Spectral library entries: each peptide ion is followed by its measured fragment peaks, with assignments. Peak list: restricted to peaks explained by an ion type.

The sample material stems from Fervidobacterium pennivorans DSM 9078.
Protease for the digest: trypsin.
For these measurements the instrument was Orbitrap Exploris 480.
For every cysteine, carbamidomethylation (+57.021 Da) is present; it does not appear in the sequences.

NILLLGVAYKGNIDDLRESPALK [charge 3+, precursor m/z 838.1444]
    mz 129.10 abund 999 "y1-18"
    mz 130.09 abund 204 "y1-17"
    mz 136.08 abund 274 "imm Y"
    mz 147.11 abund 362 "y1"
    mz 200.14 abund 932 "a2"
    mz 228.13 abund 865 "b2"
    mz 260.20 abund 219 "y2"
    mz 331.23 abund 180 "y3"
    mz 341.22 abund 903 "b3"
    mz 454.30 abund 233 "b4"
    mz 457.28 abund 182 "y8^2"
    mz 859.96 abund 211 "y15^2"
    mz 895.48 abund 262 "y16^2"
    mz 913.54 abund 176 "y8"
    mz 973.51 abund 580 "y18^2"
    mz 1030.06 abund 490 "y19^2"
    mz 1143.16 abund 253 "y21^2"
    mz 1427.77 abund 279 "y13"
Estimated confidence: 99%

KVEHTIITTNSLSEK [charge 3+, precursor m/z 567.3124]
    mz 129.10 abund 620 "y1-18"
    mz 130.09 abund 175 "y1-17"
    mz 147.11 abund 234 "y1"
    mz 187.14 abund 153 "int TI-28"
    mz 203.10 abund 110 "int TT"
    mz 215.14 abund 102 "int TI"
    mz 276.15 abund 176 "y2"
    mz 289.16 abund 154 "b5-18^2"
    mz 289.65 abund 162 "b5-17^2"
    mz 298.16 abund 347 "b5^2"
    mz 345.70 abund 174 "b6-18^2"
    mz 354.70 abund 319 "b6^2"
    mz 363.19 abund 384 "y3"
    mz 411.25 abund 146 "b7^2"
    mz 476.27 abund 103 "y4"
    mz 494.27 abund 246 "b4"
    mz 563.30 abund 268 "y5"
    mz 577.31 abund 283 "b5-18"
    mz 595.32 abund 435 "b5"
    mz 677.34 abund 402 "y6"
    mz 690.40 abund 201 "b6-18"
    mz 708.40 abund 537 "b6"
    mz 778.40 abund 549 "y7"
    mz 821.48 abund 139 "b7"
    mz 879.44 abund 999 "y8"
    mz 992.52 abund 615 "y9"
Estimated confidence: 99%

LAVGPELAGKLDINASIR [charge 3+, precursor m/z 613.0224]
    mz 157.13 abund 777 "a2"
    mz 175.12 abund 294 "y1"
    mz 185.13 abund 999 "b2"
    mz 284.12 abund 436 "int GPE"
    mz 635.87 abund 307 "y12^2"
    mz 673.39 abund 303 "y6"
    mz 748.93 abund 403 "y14^2"
    mz 777.44 abund 733 "y15^2"
    mz 788.43 abund 534 "y7"
    mz 826.97 abund 365 "y16^2"
    mz 827.47 abund 423 "y16^2 M+1"
    mz 901.51 abund 639 "y8"
    mz 1086.62 abund 700 "y10"
    mz 1157.67 abund 480 "y11"
Estimated confidence: 99%

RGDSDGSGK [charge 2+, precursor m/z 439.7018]
    mz 129.10 abund 999 "y1-18"
    mz 129.11 abund 85 "a1"
    mz 130.09 abund 145 "y1-17"
    mz 147.11 abund 201 "y1"
    mz 186.12 abund 102 "y2-18"
    mz 204.13 abund 119 "y2"
    mz 348.19 abund 109 "y4"
    mz 531.22 abund 205 "b5"
    mz 588.24 abund 119 "b6"
    mz 647.27 abund 110 "y7-18"
    mz 675.27 abund 129 "b7"
    mz 704.29 abund 87 "y8-18"
    mz 732.29 abund 164 "b8"
Estimated confidence: 98%